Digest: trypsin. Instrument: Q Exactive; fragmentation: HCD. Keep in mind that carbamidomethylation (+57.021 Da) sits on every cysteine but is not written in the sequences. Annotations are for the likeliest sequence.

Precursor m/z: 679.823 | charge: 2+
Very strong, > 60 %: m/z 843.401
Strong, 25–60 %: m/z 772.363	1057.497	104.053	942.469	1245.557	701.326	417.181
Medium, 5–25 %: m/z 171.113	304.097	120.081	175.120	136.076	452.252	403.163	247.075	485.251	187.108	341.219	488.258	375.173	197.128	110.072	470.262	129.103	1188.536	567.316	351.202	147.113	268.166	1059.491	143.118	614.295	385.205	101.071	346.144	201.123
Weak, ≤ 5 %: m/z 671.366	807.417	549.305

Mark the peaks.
[(175.120, "y1"), (485.251, "y3"), (614.295, "y4"), (701.326, "y5"), (772.363, "y6"), (843.401, "y7"), (942.469, "y8"), (1057.497, "y9"), (1188.536, "y10"), (1245.557, "y11"), (171.113, "b2"), (417.181, "b4"), (143.118, "a2"), (247.075, "MD internal"), (304.097, "GMD internal"), (346.144, "MDV internal"), (403.163, "GMDV internal"), (104.053, "imm M"), (120.081, "imm F"), (136.076, "imm Y")]

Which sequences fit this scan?
IGMDVAASEFYR
ID confidence: 0.99